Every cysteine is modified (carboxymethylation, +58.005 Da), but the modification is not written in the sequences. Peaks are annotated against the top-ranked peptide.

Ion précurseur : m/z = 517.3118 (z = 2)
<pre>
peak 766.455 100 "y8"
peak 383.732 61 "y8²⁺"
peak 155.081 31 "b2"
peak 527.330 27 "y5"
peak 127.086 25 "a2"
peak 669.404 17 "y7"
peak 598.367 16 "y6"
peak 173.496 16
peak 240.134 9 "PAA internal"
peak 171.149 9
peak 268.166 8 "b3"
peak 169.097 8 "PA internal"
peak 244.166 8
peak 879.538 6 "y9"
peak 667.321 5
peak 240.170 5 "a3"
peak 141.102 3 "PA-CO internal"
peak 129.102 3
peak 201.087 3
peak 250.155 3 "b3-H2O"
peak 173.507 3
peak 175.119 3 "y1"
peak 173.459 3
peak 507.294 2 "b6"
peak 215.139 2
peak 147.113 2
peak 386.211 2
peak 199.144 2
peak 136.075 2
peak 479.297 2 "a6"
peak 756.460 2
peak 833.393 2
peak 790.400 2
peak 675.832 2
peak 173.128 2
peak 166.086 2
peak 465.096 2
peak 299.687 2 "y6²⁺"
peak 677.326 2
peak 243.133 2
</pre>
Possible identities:
- GPLPAAPLAAR: 0.99
PTMs: none; Chemical formula: C47H80N14O12; Calculated mass: 1032.6080 Da; Share of listed intensity explained: 81%; Bond coverage: 6 of 10; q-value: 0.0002; Organism: Sus scrofa

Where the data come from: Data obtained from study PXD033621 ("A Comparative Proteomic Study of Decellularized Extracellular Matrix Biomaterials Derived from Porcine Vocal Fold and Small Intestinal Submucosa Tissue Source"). The analysed material came from Sus scrofa. Sample conditions: material: small intestinal submucosa; treatment: decellularized (commercial). Digestion protease: trypsin. The peptides were measured on Orbitrap Fusion.